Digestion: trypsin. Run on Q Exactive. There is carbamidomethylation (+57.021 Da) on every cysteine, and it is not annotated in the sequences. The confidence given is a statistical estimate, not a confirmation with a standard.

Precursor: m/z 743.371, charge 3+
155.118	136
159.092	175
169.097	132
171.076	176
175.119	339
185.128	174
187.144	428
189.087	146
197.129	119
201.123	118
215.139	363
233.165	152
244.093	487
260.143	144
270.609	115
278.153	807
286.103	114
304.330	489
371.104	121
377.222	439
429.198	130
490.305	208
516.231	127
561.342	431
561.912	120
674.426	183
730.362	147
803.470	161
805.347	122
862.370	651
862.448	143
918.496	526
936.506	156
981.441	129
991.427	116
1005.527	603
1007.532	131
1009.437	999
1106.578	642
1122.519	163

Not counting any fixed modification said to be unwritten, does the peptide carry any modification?
No, none.

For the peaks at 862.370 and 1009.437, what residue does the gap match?
The observed gap, 147.067, agrees with the residue mass of phenylalanine (F), 147.068.

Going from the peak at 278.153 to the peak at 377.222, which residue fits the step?
Difference 99.069, in line with valine (V) (residue mass 99.068).

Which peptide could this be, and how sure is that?
KFDQNGDGFITSDELALVMK
Assignment confidence: confident, 99%

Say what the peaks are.
b9 (1009.437), y2 (278.153), b8 (862.370), y10 (1106.578), y9 (1005.527), y8 (918.496), int. DQ (244.093), y3 (377.222), y5 (561.342), int. IT-28 (187.144), int. IT (215.139), y4 (490.305), y6 (674.426), int. TS-18 (171.076), int. LA (185.128), b10 (1122.519), y7 (803.470), int. TS (189.087), y2-18 (260.143), int. DELA (429.198), a9 (981.441), b7 (805.347), int. IT-18 (197.129), b9-18 (991.427)

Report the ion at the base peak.
m/z 1009.437 corresponds to b9, i.e. the first 9 residues (KFDQNGDGF), charge 1+.

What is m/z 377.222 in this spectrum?
m/z 377.222 corresponds to y3, i.e. the last 3 residues (VMK), charge 1+.